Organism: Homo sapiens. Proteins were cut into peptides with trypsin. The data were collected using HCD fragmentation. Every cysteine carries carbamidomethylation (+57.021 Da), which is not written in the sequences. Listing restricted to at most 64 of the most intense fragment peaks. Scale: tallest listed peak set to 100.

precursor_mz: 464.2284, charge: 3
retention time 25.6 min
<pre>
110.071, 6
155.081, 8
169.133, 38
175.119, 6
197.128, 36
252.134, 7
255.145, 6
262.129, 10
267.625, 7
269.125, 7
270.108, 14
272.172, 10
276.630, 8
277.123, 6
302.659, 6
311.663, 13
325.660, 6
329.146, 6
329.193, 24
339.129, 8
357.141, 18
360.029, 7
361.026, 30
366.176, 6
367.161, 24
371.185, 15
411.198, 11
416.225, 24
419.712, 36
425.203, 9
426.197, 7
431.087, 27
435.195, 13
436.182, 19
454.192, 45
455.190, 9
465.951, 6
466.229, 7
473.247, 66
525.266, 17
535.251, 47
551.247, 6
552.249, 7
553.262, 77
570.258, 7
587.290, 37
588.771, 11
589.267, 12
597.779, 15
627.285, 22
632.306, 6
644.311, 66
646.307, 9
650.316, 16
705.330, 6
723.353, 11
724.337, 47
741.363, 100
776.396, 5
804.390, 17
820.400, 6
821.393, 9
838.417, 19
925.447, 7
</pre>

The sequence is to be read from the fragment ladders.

Precursor m/z 464.2284, charge 3+, neutral mass 1389.663 Da.

y fragments, read from the C-terminus, starting with one water and one proton (19.018):
y1 175.119: +156.101 = R
y2 272.172: +97.053 = P
y3 329.193: +57.021 = G
y4 416.225: +87.032 = S
y5 473.247: +57.022 = G
y6 587.290: +114.043 = N
y7 644.311: +57.021 = G
y8 741.363: +97.052 = P
y9 838.417: +97.054 = P
y10 925.447: +87.030 = S
Delta mass, final y ion to intact peptide (MH+): 465.22 = an unresolved gap

The b ions, taken from the N-terminus, build up from a proton (1.007):
b2 197.128: +196.121 = a gap (could be P + V, in either order)
b ion 466.229: +269.101 = an unresolved gap
b ion 553.262: +87.033 = S
b ion 650.316: +97.054 = P
b ion 804.390: +154.074 = a gap (could be G + P, in either order)

Sequence with mass gaps: (196.121 Da)(269.101 Da)SPPGNGSGPR.

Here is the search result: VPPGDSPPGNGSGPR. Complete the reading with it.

196.121 = VP (calculated 196.121)
269.101 = PGD (calculated 269.101)
Its calculated mass is 1389.664 Da, and the precursor gives 1389.663.

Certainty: firm
Ions assigned:
y8	741.36
b6	553.26
y5	473.25
y7	644.31
b6-18	535.25
y8-17	724.34
int(PPGDS)	454.19
a2	169.13
y6	587.29
y9^2	419.71
b2	197.13
int(PPGD)	367.16
y3	329.19
y4	416.23
y7-17	627.29
y9	838.42
int(PGDS)	357.14
a6	525.27
b9	804.39
b7	650.32
y8^2	371.19
y13^2	597.78
int(PGD)	270.11
y13-17^2	589.27
y8-18	723.35
y9-17^2	411.20
y13-18^2	588.77
y2	272.17
y14^2	646.31
y9-17	821.39
int(PG)	155.08
int(PPG)	252.13
int(PGN)	269.13
y6-17	570.26
y10	925.45
b5	466.23
y9-18	820.40
b7-18	632.31
y1	175.12
y2-17	255.15
int(PPGDSP)	551.25
int(PPGN)	366.18
a9	776.40